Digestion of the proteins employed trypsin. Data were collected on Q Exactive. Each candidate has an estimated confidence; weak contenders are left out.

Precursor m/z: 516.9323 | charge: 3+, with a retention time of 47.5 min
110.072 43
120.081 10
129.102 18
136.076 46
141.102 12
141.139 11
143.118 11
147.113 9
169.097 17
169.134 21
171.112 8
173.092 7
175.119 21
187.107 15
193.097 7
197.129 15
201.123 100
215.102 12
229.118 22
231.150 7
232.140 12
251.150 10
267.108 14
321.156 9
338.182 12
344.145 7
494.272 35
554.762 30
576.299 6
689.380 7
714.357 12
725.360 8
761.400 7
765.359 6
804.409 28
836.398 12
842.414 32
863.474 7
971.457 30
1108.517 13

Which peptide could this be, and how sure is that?
VDIIHEGAGYGVYR
How sure: near certain, 99%

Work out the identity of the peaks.
110.072 imm(H), 136.076 imm(Y), 175.119 y1, 187.107 a2, 201.123 int DI-CO, 215.102 b2, 229.118 int DI, 251.150 int IH, 267.108 int HE, 321.156 y2-NH3, 338.182 y2, 494.272 y4, 554.762 y10^2, 714.357 y6, 725.360 y13^2, 842.414 y8, 971.457 y9, 1108.517 y10

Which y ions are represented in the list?
y1, y2, y4, y6, y8, y9, y10 and y13.

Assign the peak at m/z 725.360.
That peak, m/z 725.360, is y13^2: the last 13 residues (DIIHEGAGYGVYR), charge 2+.

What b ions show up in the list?
b2.